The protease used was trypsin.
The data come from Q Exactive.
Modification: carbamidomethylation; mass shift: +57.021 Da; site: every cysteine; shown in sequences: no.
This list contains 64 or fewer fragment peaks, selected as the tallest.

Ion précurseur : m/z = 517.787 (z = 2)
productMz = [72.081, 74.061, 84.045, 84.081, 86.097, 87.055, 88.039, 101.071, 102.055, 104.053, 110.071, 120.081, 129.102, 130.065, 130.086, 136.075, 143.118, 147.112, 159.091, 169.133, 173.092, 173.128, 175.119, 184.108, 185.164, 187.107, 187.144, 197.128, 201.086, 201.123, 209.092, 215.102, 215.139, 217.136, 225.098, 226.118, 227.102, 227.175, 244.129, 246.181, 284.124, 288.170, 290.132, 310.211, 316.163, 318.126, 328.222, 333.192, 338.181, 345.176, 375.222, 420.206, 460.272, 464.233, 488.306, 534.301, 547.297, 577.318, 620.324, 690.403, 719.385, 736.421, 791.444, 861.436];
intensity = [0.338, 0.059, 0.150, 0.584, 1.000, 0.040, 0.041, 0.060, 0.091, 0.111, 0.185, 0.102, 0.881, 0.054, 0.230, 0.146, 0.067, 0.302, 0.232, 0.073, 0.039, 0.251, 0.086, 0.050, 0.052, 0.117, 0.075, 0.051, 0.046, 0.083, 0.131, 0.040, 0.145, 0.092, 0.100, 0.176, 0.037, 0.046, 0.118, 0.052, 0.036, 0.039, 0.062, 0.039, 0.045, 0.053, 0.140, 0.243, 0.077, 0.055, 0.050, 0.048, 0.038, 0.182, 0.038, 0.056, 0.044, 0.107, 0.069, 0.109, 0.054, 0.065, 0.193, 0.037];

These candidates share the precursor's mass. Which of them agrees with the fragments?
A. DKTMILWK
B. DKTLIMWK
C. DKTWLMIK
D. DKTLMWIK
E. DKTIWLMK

The peptide is DKTLIMWK (B). Count of matched b and y ions: 7 for A, 9 for B, 6 for C, 7 for D and 7 for E.

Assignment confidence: confident
Assignments: 74.061 imm(T), 84.081 imm(K-NH3), 86.097 imm(L/I), 88.039 a1, 104.053 imm(M), 129.102 y1-H2O, 130.086 y1-NH3, 147.112 y1, 159.091 imm(W), 226.118 b2-H2O, 227.102 b2-NH3, 244.129 b2, 310.211 int. TLI-H2O, 316.163 y2-NH3, 328.222 int. TLI, 333.192 y2, 345.176 b3, 460.272 y7++, 464.233 y3, 577.318 y4, 690.403 y5, 791.444 y6